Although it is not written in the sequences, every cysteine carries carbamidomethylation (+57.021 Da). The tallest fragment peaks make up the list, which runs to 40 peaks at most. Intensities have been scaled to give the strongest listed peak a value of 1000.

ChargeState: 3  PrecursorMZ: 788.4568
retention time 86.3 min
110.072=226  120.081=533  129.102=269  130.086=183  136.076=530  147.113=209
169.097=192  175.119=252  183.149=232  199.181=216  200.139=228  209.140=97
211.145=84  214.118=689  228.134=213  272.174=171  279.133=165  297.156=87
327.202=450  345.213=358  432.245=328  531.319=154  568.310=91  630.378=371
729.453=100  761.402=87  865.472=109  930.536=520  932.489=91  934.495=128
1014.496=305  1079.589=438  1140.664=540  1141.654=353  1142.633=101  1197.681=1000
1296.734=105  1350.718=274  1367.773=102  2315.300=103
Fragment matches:
y1	147.113
y3	345.213
y4	432.245
y5	531.319
y6	630.378
y7	729.453
y9	930.536
y11	1140.664
y12	1197.681
y13	1296.734
y14	1367.773
b2	214.118
b3	327.202
y1-H2O	129.102
y1-NH3	130.086
b9-H2O	865.472
int PA	169.097
int PL-CO	183.149
int NL-CO	200.139
int PL	211.145
int NL	228.134
Candidate peptides:
* VNLISPASTIAVGPLSNVVVSPTK (0.99)
Modifications: none
Formula: C106H183N27O33
Calculated mass: 2362.3472 Da
Cleavages seen: 13 of 23
Protein's organism: Apis mellifera
Measured neutral mass: 2362.349 Da
Residues the ladder does not order: V1-N2, I4-I10, P14-L15, S16-N17, P22-T23

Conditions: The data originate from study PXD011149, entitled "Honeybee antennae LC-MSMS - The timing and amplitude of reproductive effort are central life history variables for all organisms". Origin (species): Apis mellifera. Cleavage enzyme: trypsin. Acquisition was done on Q Exactive.